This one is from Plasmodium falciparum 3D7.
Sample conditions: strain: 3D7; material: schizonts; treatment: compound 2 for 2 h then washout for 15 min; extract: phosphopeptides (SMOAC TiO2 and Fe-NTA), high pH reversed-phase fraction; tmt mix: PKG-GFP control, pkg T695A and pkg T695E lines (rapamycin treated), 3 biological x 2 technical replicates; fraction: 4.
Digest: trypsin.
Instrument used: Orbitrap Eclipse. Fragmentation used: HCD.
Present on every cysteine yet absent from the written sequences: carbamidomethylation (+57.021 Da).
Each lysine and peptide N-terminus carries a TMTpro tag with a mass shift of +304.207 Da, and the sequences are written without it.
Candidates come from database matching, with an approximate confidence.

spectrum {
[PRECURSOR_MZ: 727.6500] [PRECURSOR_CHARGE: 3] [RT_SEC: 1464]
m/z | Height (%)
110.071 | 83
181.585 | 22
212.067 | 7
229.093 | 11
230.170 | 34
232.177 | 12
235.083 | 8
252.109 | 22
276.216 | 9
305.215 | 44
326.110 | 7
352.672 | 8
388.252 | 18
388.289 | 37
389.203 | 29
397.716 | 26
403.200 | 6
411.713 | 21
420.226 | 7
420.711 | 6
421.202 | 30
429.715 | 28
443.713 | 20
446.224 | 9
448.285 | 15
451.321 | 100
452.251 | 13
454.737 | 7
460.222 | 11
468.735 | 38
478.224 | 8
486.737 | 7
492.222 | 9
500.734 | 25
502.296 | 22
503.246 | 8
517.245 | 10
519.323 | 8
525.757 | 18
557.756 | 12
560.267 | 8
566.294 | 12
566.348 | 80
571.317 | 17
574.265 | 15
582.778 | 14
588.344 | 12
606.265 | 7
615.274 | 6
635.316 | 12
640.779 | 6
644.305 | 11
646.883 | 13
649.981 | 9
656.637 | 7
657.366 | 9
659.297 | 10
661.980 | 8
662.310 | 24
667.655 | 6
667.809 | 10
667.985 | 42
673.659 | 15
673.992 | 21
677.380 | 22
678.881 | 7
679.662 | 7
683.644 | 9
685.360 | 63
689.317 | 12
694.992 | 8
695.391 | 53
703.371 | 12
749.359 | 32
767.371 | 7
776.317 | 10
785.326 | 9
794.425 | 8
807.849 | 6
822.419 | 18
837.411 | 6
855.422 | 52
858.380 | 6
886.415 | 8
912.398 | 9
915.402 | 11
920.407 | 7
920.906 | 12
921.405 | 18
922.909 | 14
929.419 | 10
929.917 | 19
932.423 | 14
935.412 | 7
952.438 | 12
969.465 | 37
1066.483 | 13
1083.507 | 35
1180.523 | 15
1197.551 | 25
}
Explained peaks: imm. H at 110.071; cleaved tag at 305.215; b5-H3PO4(2+) at 443.713; y1 at 451.321; b1 at 452.251; b6-H3PO4(2+) at 500.734; b2-CH4SO at 502.296; b7-H3PO4(2+) at 557.756; b2 at 566.294; y2 at 566.348; b3-H3PO4 at 635.316; y8-NH3(2+) at 659.297; y8(2+) at 667.809; y3-H2O at 677.380; precursor-H3PO4(3+) at 694.992; y3 at 695.391; b4-H3PO4 at 749.359; y4-H2O at 837.411; y4 at 855.422; b5-H3PO4 at 886.415; y5-NH3 at 952.438; y5 at 969.465; y6-NH3 at 1066.483; y6 at 1083.507; y7-NH3 at 1180.523; y7 at 1197.551
Best hit: M(+15.99)NS(+79.97)NHNNNCEDK, confident
Calculated mass: 2179.9273 Da; Matched intensity: 42%; Bond coverage: 10 of 11; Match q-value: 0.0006; Protein match: Eukaryotic translation initation factor 4 gamma (PF3D7_1312900, C0H5B1); Location: 64-75; Taxon: Plasmodium falciparum; Measured neutral mass: 2179.928 Da; Residues whose order the peaks leave open: S3-N4